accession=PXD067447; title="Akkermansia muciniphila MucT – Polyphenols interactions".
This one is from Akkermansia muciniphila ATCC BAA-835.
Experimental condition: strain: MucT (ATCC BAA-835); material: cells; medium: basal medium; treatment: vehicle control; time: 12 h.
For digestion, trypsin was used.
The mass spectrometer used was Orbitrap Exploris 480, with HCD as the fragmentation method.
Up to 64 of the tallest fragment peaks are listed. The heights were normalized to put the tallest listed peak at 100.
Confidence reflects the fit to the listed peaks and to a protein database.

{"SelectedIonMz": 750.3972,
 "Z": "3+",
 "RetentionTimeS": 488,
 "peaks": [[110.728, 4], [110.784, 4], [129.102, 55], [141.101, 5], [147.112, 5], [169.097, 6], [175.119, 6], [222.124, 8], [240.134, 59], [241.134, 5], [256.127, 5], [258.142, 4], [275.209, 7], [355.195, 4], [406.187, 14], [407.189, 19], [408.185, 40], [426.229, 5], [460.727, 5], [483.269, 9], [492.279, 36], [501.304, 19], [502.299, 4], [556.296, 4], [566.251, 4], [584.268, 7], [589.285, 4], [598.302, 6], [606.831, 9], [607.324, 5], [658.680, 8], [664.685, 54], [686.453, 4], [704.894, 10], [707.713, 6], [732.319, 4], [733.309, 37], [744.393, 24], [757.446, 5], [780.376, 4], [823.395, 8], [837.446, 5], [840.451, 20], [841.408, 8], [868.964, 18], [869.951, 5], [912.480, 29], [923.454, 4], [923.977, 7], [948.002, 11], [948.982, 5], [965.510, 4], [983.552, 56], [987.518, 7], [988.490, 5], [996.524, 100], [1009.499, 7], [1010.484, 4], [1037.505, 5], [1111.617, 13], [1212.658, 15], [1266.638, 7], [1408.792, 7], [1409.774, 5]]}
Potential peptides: {"EKPASGPSSPVTGAPEQKPEKK": "confident, 99%"}
Formula: C97H161N27O34; Theoretical neutral mass: 2248.1699 Da; Error: -0.1 ppm; Bond coverage: 15 of 21; Source protein: Dihydrolipoyllysine-residue succinyltransferase (Amuc_1692, B2UM66); Organism: Akkermansia muciniphila; Order not fixed by the main ion series: E1-K2, P7-S9, P10-V11, P15-E16, Q17-K18
What each peak is: y1-H2O = 129.102, y1 = 147.112, b3-H2O^2 = 169.097, b2-H2O = 240.134, internal-PAS = 256.127, b2 = 258.142, y2 = 275.209, b3 = 355.195, b4 = 426.229, b10-H2O^2 = 460.727, y8-H2O^2 = 483.269, y8^2 = 492.279, y4 = 501.304, b13-H2O^2 = 589.285, b13^2 = 598.302, y11^2 = 606.831, y20^3 = 664.685, y13^2 = 704.894, precursor-H2O^3 = 744.393, y6 = 757.446, b9-H2O = 823.395, y16^2 = 840.451, b9 = 841.408, y17^2 = 868.964, y18^2 = 912.480, b19^2 = 923.454, y19^2 = 948.002, y8 = 983.552, y20-H2O^2 = 987.518, y20^2 = 996.524, y10 = 1111.617, y11 = 1212.658, b14 = 1266.638, y13 = 1408.792